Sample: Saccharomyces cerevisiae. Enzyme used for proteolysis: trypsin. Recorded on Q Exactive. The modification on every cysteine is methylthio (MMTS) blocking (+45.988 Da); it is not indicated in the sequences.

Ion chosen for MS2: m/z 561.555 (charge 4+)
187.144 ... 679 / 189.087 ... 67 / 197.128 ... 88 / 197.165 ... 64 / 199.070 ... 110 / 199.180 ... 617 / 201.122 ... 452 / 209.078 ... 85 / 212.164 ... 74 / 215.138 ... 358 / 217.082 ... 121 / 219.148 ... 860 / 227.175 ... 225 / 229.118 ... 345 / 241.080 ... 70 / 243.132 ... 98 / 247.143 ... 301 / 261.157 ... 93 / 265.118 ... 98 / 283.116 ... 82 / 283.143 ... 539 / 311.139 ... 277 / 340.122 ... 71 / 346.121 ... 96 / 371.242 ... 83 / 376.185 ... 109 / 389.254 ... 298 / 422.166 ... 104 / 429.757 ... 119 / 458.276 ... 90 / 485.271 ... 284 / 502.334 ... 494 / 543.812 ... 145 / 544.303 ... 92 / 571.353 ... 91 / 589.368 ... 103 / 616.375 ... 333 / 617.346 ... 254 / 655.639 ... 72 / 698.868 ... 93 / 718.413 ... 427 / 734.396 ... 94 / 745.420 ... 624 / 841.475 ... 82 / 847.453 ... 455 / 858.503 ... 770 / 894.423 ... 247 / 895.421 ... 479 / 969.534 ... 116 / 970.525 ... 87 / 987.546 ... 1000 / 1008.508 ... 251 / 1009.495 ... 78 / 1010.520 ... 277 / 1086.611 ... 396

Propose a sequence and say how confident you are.
KFILSEEYFVELENNLKK
Estimated confidence: 99%

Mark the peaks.
189.09 = internal SE-CO; 199.07 = internal SE-H2O; 199.18 = internal IL-CO; 201.12 = internal LS; 215.14 = internal EL-CO; 217.08 = internal SE; 219.15 = internal FV-CO; 227.18 = internal IL; 229.12 = internal VE; 243.13 = internal EL; 247.14 = internal FV; 261.16 = internal FI; 283.14 = internal YF-CO; 311.14 = internal YF; 346.12 = internal SEE; 371.24 = b3-H2O; 376.19 = internal FVE; 389.25 = b3; 429.76 = y7++; 485.27 = y8-H2O++; 502.33 = b4; 543.81 = y9++; 571.35 = b5-H2O; 589.37 = b5; 616.38 = y5; 617.35 = y10++; 698.87 = y11++; 718.41 = b6; 745.42 = y6; 841.48 = y7-NH3; 847.45 = b7; 858.50 = y7; 969.53 = y8-H2O; 970.53 = y8-NH3; 987.55 = y8; 1010.52 = b8; 1086.61 = y9